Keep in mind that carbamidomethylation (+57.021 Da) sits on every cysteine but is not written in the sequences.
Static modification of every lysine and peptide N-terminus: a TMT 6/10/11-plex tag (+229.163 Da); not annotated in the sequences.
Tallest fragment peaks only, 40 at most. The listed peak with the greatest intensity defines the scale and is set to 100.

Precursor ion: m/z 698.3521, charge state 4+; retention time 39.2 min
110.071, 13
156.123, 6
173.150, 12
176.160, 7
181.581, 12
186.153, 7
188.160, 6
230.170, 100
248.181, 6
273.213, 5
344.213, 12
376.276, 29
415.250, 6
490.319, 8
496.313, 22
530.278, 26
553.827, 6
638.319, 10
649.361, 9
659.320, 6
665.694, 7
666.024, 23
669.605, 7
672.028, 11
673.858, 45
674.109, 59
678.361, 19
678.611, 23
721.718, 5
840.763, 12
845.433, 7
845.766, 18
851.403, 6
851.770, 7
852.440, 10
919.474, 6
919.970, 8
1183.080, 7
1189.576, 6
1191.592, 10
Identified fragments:
mz,ion
376.276,y1
496.313,y4^2
553.827,y5^2
344.213,b1
415.250,b2
530.278,b3
659.320,b4
851.403,b11-H3PO4^2
673.858,precursor-H3PO4^4
230.170,cleaved tag
674.109,precursor-H3PO4^4 13C
Ranked matches:
  NADES(+79.97)KEENEDEEKK (confidence 99%)
Elemental formula: C102[13C]16H193N24[15N]4O46P
Share of listed intensity explained: 52%
Backbone bonds with an ion: 7 of 14
Taxon: Plasmodium falciparum
Neutral mass: 2789.379 Da

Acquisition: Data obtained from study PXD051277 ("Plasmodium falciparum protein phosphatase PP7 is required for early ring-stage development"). Origin (species): Plasmodium falciparum 3D7. Sample details: strain: 3D7 DiCre PP7-HA:loxP; material: schizonts (saponin-lysed parasite pellet); medium: RPMI 1640 with Albumax II in human erythrocytes; extract: SMOAC phosphopeptide enrichment, basic reversed-phase fractionation; tmt channels: vehicle (DMSO) vs rapamycin-induced PP7 disruption, 5 each; fraction: fraction 4. Proteins were proteolysed with trypsin. The instrument in this experiment was Orbitrap Eclipse; ions were fragmented by HCD.